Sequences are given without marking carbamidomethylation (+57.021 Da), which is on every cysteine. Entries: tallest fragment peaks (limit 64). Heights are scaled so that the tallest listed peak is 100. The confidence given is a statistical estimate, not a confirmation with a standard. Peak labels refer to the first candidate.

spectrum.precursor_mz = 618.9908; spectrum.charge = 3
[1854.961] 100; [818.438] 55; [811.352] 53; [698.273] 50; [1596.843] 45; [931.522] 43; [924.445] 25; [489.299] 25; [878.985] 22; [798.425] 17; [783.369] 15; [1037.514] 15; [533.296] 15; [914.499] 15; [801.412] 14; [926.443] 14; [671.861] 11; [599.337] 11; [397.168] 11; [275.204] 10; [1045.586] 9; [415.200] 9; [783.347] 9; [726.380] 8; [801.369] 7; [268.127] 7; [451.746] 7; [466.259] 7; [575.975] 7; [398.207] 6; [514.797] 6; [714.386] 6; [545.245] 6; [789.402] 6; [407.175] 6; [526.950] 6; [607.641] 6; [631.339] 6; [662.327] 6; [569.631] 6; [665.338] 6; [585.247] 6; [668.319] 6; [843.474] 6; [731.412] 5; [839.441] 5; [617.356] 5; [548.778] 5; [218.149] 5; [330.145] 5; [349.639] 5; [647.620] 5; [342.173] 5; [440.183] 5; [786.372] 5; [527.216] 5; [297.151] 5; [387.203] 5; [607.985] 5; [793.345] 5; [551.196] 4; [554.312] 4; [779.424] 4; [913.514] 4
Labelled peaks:
y2: 275.204
b5++: 349.639
b3: 397.168
internal WDI: 415.200
y8++: 466.259
y4: 489.299
y5: 617.356
b5: 698.273
y6-NH3: 714.386
y6: 731.412
b6-H2O: 793.345
y13++: 798.425
y7-NH3: 801.412
b6: 811.352
y7: 818.438
y8-H2O: 913.514
y8-NH3: 914.499
b7: 924.445
y8: 931.522
b8: 1037.514
Sequence: MQHWDILLSNQVDKK (prob. 99%)
Chemical formula: C82H131N23O24S
Precursor mass error: +2.6 ppm
Backbone bonds with an ion: 10 of 14
Protein: ABC transporter related (Fjoh_2622, A5FGL8)
Measured neutral mass: 1853.951 Da
Order not fixed by the main ion series: M1-Q2, W4-D5, V12-D13

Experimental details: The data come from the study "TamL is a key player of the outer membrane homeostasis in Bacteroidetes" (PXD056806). Taxonomy: Flavobacterium johnsoniae. Digestion enzyme: trypsin. Mass spectrometer used: timsTOF Pro.